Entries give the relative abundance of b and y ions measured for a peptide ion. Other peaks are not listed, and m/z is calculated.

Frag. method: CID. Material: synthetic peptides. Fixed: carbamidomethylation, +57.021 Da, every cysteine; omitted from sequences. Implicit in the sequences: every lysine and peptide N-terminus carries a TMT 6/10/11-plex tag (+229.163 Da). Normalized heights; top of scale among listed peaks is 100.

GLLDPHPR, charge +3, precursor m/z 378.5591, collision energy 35
205.12=1 = y3^2+ | 253.65=100 = y4^2+ | 272.17=8 = y2 | 409.23=2 = y3 | 628.39=37 = b4

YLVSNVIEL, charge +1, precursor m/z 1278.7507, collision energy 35
393.23=7 = b1 | 506.32=17 = b2 | 605.39=28 = b3 | 674.37=2 = y6 | 692.42=14 = b4
806.46=50 = b5 | 905.53=100 = b6 | 1018.61=82 = b7 | 1147.66=88 = b8

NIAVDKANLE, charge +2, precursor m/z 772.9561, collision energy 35
344.21=24 = b1 | 402.24=1 = y5^2+ | 457.30=20 = b2 | 459.76=2 = y6^2+ | 528.33=20 = b3
544.81=1 = y8^2+ | 550.35=24 = b6^2+ | 585.87=27 = b7^2+ | 601.35=4 = y9^2+ | 627.40=13 = b4
642.89=100 = b8^2+ | 742.43=79 = b5 | 803.48=45 = y5 | 918.51=12 = y6 | 1017.58=8 = y7
1088.61=13 = y8 | 1170.72=1 = b7 | 1201.70=4 = y9

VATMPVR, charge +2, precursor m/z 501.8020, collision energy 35
175.12=33 = y1 | 329.24=27 = b1 | 371.24=11 = y3 | 400.28=22 = b2 | 603.33=15 = y5
632.36=100 = b4 | 674.37=64 = y6 | 729.42=11 = b5 | 828.49=63 = b6

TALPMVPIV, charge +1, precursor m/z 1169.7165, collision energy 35
402.26=7 = b2 | 515.34=28 = b3 | 612.39=2 = b4 | 655.38=3 = y6 | 743.43=28 = b5
768.47=1 = y7 | 842.50=100 = b6 | 1052.64=12 = b8

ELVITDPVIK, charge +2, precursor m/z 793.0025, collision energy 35
359.21=7 = b1 | 376.28=10 = y1 | 472.30=13 = b2 | 489.36=6 = y2 | 571.37=21 = b3
684.45=24 = b4 | 685.48=100 = y4 | 785.50=3 = b5 | 800.51=3 = y5 | 900.52=79 = b6
901.56=27 = y6 | 1014.64=14 = y7 | 1096.65=4 = b8 | 1113.71=6 = y8 | 1209.73=5 = b9
1226.79=4 = y9

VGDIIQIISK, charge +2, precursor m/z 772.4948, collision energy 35
329.24=8 = b1 | 376.28=11 = y1 | 386.26=4 = b2 | 463.31=29 = y2 | 501.29=100 = b3
576.39=31 = y3 | 614.37=25 = b4 | 689.48=21 = y4 | 727.46=26 = b5 | 817.53=25 = y5
855.51=26 = b6 | 930.62=26 = y6 | 968.60=28 = b7 | 1043.70=79 = y7 | 1081.68=21 = b8
1158.73=5 = y8 | 1168.71=7 = b9 | 1215.75=23 = y9

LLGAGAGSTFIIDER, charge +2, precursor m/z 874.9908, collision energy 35
304.16=57 = y2 | 343.25=27 = b1 | 419.19=4 = y3 | 456.34=25 = b2 | 513.36=21 = b3
532.27=4 = y4 | 583.30=2 = y11^2+ | 584.40=20 = b4 | 641.42=17 = b5 | 645.36=4 = y5
712.46=19 = b6 | 769.48=9 = b7 | 792.43=5 = y6 | 856.51=9 = b8 | 893.47=4 = y7
957.56=7 = b9 | 980.50=5 = y8 | 1037.53=20 = y9 | 1104.63=13 = b10 | 1108.56=9 = y10
1165.58=30 = y11 | 1217.71=18 = b11 | 1236.62=12 = y12 | 1293.64=48 = y13 | 1330.79=12 = b12
1406.73=36 = y14 | 1445.82=100 = b13 | 1574.86=12 = b14